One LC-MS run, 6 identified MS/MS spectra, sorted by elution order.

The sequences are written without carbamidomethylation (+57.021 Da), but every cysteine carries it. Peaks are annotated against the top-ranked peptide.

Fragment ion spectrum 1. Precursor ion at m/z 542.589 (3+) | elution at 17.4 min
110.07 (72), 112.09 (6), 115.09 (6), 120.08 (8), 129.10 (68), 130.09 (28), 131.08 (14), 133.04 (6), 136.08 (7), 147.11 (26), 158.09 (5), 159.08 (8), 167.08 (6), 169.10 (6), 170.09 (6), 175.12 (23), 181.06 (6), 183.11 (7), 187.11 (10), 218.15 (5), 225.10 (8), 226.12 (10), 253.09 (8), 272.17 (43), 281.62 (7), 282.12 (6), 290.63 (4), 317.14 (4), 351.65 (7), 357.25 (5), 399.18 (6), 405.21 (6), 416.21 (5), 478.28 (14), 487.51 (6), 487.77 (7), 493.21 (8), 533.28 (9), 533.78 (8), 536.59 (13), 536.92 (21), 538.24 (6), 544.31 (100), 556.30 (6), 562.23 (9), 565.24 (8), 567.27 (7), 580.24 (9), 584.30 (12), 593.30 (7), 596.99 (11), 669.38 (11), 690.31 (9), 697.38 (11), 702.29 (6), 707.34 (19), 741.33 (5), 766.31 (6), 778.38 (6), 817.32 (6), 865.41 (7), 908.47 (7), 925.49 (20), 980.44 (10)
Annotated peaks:
147.11,y1
131.08,y2²⁺
405.21,y4
565.24,y5
702.29,y6
351.65,y6²⁺
817.32,y7
129.10,y1-H2O
130.09,y1-NH3
536.59,precursor-H2O³⁺
110.07,Imm-H
112.09,Imm-R-NH3
133.04,Imm-C(cam)
536.92,precursor-H2O³⁺+i
Likeliest peptide: [-17.0265]-QM[+15.9949]RPAILDHCSGNK [very likely, 90%]
Modifications: cyclisation to pyroglutamate on the N-terminus and oxidation on M2
Formula: C66H108N22O22S2
Share of listed intensity explained: 35%
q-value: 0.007

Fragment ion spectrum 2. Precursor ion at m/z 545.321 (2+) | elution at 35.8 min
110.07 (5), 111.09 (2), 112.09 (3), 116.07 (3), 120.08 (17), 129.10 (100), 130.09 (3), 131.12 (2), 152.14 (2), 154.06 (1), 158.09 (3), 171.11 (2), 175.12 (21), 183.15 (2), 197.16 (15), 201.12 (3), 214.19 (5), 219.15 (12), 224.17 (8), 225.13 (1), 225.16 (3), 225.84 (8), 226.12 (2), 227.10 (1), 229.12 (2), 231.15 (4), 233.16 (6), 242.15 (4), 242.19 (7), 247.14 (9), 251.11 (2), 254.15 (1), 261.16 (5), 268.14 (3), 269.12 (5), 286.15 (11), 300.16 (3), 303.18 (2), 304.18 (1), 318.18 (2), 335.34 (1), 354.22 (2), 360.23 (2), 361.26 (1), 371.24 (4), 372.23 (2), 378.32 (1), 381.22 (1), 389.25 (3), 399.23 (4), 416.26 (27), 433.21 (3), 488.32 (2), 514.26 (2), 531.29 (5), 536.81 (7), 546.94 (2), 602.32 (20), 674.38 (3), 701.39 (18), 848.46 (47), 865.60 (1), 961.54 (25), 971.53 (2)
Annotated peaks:
175.12,y1
303.18,y2
416.26,y3
531.29,y4
602.32,y5
701.39,y6
848.46,y7
961.54,y8
242.19,b2
389.25,b3
488.32,b4
674.38,b6
158.09,y1-NH3
399.23,y3-NH3
514.26,y4-NH3
224.17,b2-H2O
225.16,b2-NH3
371.24,b3-H2O
214.19,a2
361.26,a3
536.81,precursor-NH3²⁺
171.11,internal VA
201.12,internal DL-CO
219.15,internal FV-CO
229.12,internal DL
233.16,internal LF-CO
242.15,internal LQ
247.14,internal FV
261.16,internal LF
300.16,internal ADL
318.18,internal FVA
360.23,internal LFV
433.21,internal FVAD
112.09,Imm-R-NH3
120.08,Imm-F
Likeliest peptide: KLFVADLQR [near certain, 99%]
Modifications: none
Formula: C50H84N14O13
Share of listed intensity explained: 61%
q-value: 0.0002

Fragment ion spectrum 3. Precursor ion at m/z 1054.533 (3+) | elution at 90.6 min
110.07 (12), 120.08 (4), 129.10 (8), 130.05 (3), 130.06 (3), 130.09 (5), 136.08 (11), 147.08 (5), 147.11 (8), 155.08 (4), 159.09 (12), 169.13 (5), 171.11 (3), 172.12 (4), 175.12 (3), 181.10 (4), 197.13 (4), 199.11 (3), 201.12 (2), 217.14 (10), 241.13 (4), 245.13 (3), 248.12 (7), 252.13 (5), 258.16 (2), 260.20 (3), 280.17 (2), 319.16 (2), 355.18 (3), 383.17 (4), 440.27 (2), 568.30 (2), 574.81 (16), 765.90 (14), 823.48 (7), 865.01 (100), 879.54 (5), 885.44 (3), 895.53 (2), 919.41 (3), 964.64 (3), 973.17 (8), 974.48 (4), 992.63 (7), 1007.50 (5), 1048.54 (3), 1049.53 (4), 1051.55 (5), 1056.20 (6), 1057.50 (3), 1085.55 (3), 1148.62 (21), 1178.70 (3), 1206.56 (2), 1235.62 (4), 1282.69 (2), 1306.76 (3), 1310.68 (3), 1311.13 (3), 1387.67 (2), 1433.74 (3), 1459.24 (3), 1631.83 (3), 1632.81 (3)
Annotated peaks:
175.12,y1
823.48,y8
1148.62,y11
574.81,y11²⁺
1310.68,y27²⁺
1459.24,y30²⁺
973.17,y30³⁺
245.13,b2
1433.74,b15
765.90,b16²⁺
1631.83,b17
1007.50,b21²⁺
217.14,a2
1048.54,precursor-H2O³⁺
252.13,internal PPG
383.17,internal PPGM
110.07,Imm-H
Likeliest peptide: MIPTVAANIHPSGSGPTPPGMPPMPGNILGPR [very likely, 90%]
Modifications: none
Formula: C139H225N39O39S3
Share of listed intensity explained: 29%
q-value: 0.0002

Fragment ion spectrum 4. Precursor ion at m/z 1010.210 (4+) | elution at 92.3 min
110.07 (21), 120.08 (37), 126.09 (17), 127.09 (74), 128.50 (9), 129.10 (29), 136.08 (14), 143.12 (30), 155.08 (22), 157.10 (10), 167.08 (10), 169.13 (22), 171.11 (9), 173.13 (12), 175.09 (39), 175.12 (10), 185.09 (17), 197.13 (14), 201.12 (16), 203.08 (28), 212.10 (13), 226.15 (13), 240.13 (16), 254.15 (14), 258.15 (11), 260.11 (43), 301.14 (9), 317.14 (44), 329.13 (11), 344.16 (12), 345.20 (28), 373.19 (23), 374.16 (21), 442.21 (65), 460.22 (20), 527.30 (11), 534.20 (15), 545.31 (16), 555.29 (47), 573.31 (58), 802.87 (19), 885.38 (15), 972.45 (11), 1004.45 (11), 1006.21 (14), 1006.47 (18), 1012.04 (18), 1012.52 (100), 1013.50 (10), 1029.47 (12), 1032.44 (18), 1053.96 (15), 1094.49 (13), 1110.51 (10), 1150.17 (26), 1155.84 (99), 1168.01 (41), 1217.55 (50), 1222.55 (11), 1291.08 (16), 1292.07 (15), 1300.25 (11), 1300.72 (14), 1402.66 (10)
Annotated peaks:
317.14,y4
374.16,y5
534.20,y6
1402.66,y14
1053.96,y20²⁺
1110.51,y21²⁺
1168.01,y22²⁺
1217.55,y23²⁺
1291.08,y24²⁺
1094.49,y30³⁺
1155.84,y32³⁺
1222.55,y34³⁺
203.08,b2
260.11,b3
373.19,b4
460.22,b5
573.31,b6
442.21,b5-H2O
555.29,b6-H2O
175.09,a2
345.20,a4
545.31,a6
127.09,internal GP-CO
143.12,internal GI-CO
155.08,internal GP
157.10,internal PS-CO
167.08,internal PS-H2O
169.13,internal PV-CO
171.11,internal GI
173.13,internal IS-CO
185.09,internal PS
197.13,internal PV
201.12,internal IS
212.10,internal GPG
226.15,internal PK
344.16,internal PVM[+15.9949]
120.08,Imm-F
Likeliest peptide: AMGISIPSPVM[+15.9949]ENNFVDLTEDTEEPKKTDVAECGPGGS [very likely, 90%]
Modifications: oxidation on M11
Formula: C169H269N43O65S3
Share of listed intensity explained: 68%
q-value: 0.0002

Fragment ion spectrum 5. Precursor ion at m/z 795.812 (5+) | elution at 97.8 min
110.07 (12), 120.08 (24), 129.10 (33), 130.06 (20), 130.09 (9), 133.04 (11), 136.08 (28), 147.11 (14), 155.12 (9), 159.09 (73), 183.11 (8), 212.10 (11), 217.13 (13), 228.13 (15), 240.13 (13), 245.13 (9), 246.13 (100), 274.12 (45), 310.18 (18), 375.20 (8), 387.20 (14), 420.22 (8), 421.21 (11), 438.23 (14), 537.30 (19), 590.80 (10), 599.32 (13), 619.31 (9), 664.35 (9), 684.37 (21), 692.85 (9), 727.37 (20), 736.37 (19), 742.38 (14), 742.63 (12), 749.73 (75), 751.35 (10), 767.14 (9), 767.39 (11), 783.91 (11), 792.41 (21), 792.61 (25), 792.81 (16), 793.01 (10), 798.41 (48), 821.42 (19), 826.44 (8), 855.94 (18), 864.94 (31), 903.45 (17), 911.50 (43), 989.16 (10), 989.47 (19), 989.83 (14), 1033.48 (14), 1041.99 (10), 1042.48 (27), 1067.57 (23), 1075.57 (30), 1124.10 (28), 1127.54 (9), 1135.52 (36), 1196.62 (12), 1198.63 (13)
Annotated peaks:
147.11,y1
310.18,y2
438.23,y3
537.30,y4
684.37,y5
798.41,y6
911.50,y7
1075.57,y18²⁺
1124.10,y19²⁺
749.73,y19³⁺
274.12,b2
387.20,b3
903.45,b7
1198.63,b10
664.35,b11²⁺
692.85,b12²⁺
736.37,b13²⁺
821.42,b15²⁺
864.94,b16²⁺
989.16,b27³⁺
129.10,y1-H2O
130.09,y1-NH3
420.22,y3-H2O
421.21,y3-NH3
727.37,b13-H2O²⁺
783.91,b14-H2O²⁺
855.94,b16-H2O²⁺
133.04,a1
246.13,a2
792.41,precursor-NH3⁵⁺
212.10,internal PN
217.13,internal PF-CO
228.13,internal NI
245.13,internal PF
375.20,internal LNF
599.32,internal PPFEK
120.08,Imm-F
136.08,Imm-Y
792.61,precursor-NH3⁵⁺+i
792.81,precursor-NH3⁵⁺+2i
793.01,precursor-NH3⁵⁺+3i
Likeliest peptide: CILQMTRPVVEGSLGSPPFEKPNIEQGVLNFVQYK [near certain, 98%]
Modifications: only the fixed ones
Formula: C179H284N46O52S2
Share of listed intensity explained: 71%
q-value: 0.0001

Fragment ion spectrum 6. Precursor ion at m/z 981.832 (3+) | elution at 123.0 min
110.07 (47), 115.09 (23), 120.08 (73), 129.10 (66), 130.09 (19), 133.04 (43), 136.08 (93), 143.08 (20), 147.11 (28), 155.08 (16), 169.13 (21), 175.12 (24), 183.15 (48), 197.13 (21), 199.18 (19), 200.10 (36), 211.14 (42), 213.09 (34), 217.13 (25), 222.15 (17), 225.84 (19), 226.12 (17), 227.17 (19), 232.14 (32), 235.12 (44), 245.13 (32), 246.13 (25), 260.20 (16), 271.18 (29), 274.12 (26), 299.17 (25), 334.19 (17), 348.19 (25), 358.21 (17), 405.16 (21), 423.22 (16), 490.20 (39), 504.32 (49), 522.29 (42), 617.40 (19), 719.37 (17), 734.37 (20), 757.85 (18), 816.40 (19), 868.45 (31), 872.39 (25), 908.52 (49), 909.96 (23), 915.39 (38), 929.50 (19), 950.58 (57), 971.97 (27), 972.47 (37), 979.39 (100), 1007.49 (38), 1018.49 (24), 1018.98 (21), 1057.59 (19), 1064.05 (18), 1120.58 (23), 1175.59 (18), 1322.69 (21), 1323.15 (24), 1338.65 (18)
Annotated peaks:
175.12,y1
232.14,y2
979.39,y8
490.20,y8²⁺
757.85,y13²⁺
1018.49,y18²⁺
227.17,b2
908.52,b10
915.39,y8-CH4SO
199.18,a2
133.04,Imm-C(cam)
Likeliest peptide: LIAGPAANSLPPIVDPDPLIPCDLM[+15.9949]DGR [very likely, 90%]
Modifications: oxidation on M25
Formula: C129H211N33O41S2
Share of listed intensity explained: 21%
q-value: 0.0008

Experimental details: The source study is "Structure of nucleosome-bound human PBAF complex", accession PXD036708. The sample was taken from Homo sapiens. PBAF (expressed in Expi293F cells) mixed 1:1 with acetylated nucleosome plus ADP-BeF3, cross-linked with DSS, acetone precipitated, reduced, alkylated, trypsin digested, C18 desalted; EASY-nLC, Q Exactive DDA, pLink2 analysis. Sample details: strain: Expi293F; material: purified recombinant PBAF complex bound to acetylated nucleosome; treatment: DSS cross-linking with ADP-BeF3. Proteolysis was carried out with trypsin. Measured on Q Exactive (HCD).